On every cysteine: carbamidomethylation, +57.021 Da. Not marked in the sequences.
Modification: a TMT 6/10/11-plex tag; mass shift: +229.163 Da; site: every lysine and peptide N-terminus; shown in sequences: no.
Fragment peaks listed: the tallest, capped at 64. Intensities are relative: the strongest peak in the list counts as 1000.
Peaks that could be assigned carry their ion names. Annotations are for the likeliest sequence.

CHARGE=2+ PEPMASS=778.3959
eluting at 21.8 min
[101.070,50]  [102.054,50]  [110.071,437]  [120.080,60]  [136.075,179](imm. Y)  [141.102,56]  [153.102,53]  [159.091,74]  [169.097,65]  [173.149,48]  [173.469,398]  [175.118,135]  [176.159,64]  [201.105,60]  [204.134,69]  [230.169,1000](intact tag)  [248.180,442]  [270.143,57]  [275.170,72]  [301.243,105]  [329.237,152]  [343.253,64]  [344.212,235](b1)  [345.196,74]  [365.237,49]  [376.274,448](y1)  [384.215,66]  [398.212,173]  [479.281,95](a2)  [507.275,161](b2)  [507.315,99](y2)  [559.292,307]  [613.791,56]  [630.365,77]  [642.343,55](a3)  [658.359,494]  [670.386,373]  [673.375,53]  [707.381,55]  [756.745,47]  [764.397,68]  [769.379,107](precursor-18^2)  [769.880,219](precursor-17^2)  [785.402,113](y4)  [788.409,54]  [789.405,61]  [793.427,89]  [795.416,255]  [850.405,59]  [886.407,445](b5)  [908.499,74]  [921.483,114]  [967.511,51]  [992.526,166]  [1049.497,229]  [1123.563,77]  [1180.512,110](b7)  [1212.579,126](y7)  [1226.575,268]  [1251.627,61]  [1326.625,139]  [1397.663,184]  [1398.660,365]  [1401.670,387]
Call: NYYTDYMK 0.99
Formula: C66[13C]8H108N12[15N]2O20S | Explained intensity: 33% | Source protein: Putative actin-related protein (CTHT_0023770, G0S519) | Location: 37-44 | Species: Chaetomium thermophilum | Order not shown by the fragments: Y3-T4

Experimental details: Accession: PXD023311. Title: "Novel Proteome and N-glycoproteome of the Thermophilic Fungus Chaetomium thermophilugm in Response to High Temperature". The sample material stems from Thermochaetoides thermophila. The sample: strain: CGMCC 3.17990; material: mycelium; medium: CCM medium; time: 3 days growth; temperature: 30, 50 and 55 °C mixed in one TMT set; fraction: 6. Enzyme used for proteolysis: trypsin. Acquired on Q Exactive Plus with HCD.